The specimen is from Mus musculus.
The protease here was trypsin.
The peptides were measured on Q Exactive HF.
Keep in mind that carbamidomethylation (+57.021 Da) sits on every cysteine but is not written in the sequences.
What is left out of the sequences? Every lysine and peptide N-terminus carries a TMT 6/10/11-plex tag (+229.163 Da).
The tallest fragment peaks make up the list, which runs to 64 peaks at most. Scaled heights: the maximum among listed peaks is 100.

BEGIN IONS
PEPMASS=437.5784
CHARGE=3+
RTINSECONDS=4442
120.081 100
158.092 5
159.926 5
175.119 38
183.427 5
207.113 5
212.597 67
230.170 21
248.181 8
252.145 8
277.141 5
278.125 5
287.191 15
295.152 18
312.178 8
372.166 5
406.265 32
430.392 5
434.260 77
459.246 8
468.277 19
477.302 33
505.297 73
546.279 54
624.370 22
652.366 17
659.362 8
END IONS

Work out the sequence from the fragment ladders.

With a charge of 3+, the precursor at m/z 437.5784 amounts to 1309.713 Da as a neutral molecule.

y series, C-terminal residue first, counted from water plus a proton (19.018):
y1 175.119: +156.101 = R
y2 312.178: +137.059 = H
y3 459.246: +147.068 = F
y4 546.279: +87.033 = S
y5 659.362: +113.083 = L/I
Remaining mass between the last y ion and MH+: 651.36 = a gap, not read here

Reading the b ions from the N-terminus, with a proton (1.007) as the start:
b1 287.191: +286.184 = G with the terminal +229.16
b2 434.260: +147.069 = F
b3 505.297: +71.037 = A
b4 652.366: +147.069 = F

Calculated mass 1309.713 Da; matched peptide GFAFISFHR. The ladders do not distinguish L from I.

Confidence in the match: firm
Fragment annotation:
ion	m/z
imm F	120.081
b2	434.260
b3	505.297
y4	546.279
y1	175.119
a3	477.302
a2	406.265
a4	624.370
tag ion	230.170
y2-NH3	295.152
b4	652.366
b1	287.191
y2	312.178
y3	459.246
y5	659.362
int SFH	372.166
y1-NH3	158.092